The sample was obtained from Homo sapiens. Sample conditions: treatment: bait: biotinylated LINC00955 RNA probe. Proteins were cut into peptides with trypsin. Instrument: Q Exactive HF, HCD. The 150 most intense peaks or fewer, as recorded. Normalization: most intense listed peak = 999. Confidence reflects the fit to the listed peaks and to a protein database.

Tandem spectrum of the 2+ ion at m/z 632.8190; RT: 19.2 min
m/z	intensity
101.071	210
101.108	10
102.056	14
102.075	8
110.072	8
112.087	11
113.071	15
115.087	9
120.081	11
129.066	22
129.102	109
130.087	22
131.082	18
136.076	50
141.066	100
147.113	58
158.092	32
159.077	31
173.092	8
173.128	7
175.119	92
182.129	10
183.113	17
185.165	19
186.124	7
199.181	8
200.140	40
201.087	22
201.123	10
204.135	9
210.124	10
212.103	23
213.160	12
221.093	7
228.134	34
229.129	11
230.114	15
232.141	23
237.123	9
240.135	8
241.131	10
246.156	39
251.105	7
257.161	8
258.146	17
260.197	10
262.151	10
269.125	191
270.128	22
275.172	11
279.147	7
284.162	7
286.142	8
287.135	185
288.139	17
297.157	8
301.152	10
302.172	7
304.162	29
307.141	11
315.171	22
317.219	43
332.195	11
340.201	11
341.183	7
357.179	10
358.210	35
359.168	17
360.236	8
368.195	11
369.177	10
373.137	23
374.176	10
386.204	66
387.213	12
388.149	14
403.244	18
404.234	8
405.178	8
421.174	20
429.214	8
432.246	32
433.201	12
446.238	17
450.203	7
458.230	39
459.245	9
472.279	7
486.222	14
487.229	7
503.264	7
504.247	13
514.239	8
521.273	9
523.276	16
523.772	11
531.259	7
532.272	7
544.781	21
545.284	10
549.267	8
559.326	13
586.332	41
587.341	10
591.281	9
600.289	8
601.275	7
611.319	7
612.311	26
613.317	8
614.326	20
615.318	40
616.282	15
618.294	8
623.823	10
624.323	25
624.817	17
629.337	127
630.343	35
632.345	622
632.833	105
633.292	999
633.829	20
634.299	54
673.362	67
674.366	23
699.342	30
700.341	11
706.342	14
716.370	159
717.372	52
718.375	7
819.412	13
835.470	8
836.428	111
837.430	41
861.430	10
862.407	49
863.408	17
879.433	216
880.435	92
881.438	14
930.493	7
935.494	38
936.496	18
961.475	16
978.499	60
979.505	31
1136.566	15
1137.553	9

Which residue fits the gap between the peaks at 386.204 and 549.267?
Measured gap 163.063 versus residue mass 163.063: a match to tyrosine (Y).

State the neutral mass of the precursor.
The neutral mass is 1263.623 Da, from (m/z − 1.00728) × 2.

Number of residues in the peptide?
Its length is 11 residues.

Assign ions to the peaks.
imm Q (101.071); imm E (102.056); imm Q M+1 (102.075); imm R-NH3 (112.087); a2+ (131.082); imm Y (136.076); b2-H2O+ (141.066); y1-NH3+ (158.092); b2+ (159.077); y1+ (175.119); int. QV-CO (200.140); int. TQ-H2O (212.103); int. QV (228.134); int. K[+43.0058]G (229.129); int. TQ (230.114); y2+ (232.141); int. YS (251.105); b3-H2O+ (269.125); b3-H2O+ M+1 (270.128); b3+ (287.135); b3+ M+1 (288.139); int. EK[+43.0058] (301.152); y5++ (315.171); a4+ (358.210); b4-H2O+ (368.195); b4-NH3+ (369.177); b4+ (386.204); y3+ (403.244); a5+ (521.273); b5-H2O+ (531.259); y9-H2O++ (544.781); y9-H2O++ M+1 (545.284); b5+ (549.267); y5-NH3+ (612.311); y5-NH3+ M+1 (613.317); b6-H2O+ (618.294); y5+ (629.337); y5+ M+1 (630.343); y6-NH3+ (699.342); y6-NH3+ M+1 (700.341); y6+ (716.370); y6+ M+1 (717.372); y6+ M+2 (718.375); y7-H2O+ (861.430); y7+ (879.433); y7+ M+1 (880.435); y7+ M+2 (881.438); y8-NH3+ (961.475); y8+ (978.499); y8+ M+1 (979.505)

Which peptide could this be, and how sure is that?
1. GTQVYSPEK[+43.0058]GR [0.90]